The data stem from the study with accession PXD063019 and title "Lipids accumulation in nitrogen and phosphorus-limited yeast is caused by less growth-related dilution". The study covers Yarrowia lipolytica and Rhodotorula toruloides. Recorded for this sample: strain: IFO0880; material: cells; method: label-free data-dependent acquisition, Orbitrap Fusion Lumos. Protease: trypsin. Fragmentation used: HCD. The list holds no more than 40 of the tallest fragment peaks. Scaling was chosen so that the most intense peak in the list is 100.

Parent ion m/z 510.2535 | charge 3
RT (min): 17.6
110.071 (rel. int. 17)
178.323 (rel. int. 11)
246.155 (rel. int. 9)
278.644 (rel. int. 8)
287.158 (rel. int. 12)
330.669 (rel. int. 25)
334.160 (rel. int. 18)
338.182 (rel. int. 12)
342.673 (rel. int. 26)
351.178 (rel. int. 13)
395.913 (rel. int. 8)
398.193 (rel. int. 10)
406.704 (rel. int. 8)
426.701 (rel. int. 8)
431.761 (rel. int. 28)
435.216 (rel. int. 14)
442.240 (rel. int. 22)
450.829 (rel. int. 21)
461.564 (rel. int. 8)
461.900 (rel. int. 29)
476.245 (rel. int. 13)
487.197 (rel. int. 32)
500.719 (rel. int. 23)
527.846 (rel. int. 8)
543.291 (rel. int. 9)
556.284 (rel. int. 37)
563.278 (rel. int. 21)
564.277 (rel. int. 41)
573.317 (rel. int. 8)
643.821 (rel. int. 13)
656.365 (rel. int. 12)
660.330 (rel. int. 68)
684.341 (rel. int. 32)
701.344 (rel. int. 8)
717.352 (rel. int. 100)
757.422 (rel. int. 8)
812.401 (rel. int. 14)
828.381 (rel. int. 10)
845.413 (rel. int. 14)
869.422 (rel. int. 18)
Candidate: DRGLNQQGPSTEAR (confidence 0.99)
Theoretical neutral mass: 1527.7390 Da
Share of listed intensity explained: 60%
Bond coverage: 8 of 13
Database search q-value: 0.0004
Measured neutral mass: 1527.739 Da
Residues whose order the peaks leave open: D1-L4, T11-E12, A13-R14
Peaks accounted for: {"246.155": "y2", "476.245": "y4", "563.278": "y5", "660.330": "y6", "330.669": "y6 2+", "717.352": "y7", "845.413": "y8", "442.240": "b4", "556.284": "b5", "278.644": "b5 2+", "684.341": "b6", "342.673": "b6 2+", "812.401": "b7", "406.704": "b7 2+", "869.422": "b8", "435.216": "b8 2+", "828.381": "y8-NH3", "334.160": "b6-NH3 2+", "398.193": "b7-NH3 2+", "426.701": "b8-NH3 2+"}